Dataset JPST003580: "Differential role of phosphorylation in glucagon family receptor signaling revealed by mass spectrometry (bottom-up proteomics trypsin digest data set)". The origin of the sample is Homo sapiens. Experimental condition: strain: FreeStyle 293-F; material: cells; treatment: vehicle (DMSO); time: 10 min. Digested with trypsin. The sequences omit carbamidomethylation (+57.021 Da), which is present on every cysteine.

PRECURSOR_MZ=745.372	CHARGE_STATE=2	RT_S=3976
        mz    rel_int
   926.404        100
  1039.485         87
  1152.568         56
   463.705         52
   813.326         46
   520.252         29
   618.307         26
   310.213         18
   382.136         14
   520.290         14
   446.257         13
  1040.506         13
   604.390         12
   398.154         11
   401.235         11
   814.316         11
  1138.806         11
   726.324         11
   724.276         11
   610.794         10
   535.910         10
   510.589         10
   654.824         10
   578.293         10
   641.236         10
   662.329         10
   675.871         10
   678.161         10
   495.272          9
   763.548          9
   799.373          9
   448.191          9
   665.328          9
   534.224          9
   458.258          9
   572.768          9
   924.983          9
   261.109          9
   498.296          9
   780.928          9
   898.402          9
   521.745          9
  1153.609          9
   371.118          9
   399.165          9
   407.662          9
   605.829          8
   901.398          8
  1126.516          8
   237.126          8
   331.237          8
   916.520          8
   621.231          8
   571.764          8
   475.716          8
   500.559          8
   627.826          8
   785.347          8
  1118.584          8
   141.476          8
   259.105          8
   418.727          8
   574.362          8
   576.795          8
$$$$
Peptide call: HEDVCTALLITAF 0.99
Theoretical neutral mass: 1488.7283 Da
Share of listed intensity explained: 49%
Bonds covered: 7 of 12
Protein match: Exportin-5 (XPO5, Q9HAV4)
Protein positions: 1021-1033
Taxon: Homo sapiens
Stretches of unproven order: H1-D3, V4-C5, T6-A7, A12-F13
Matched peaks: 237.126 y2, 382.136 b3, 398.154 b7-H2O++, 463.705 b8++, 520.252 b9++, 576.795 b10++, 618.307 b11-H2O++, 641.236 b5, 724.276 b6-H2O, 813.326 b7, 926.404 b8, 1039.485 b9, 1152.568 b10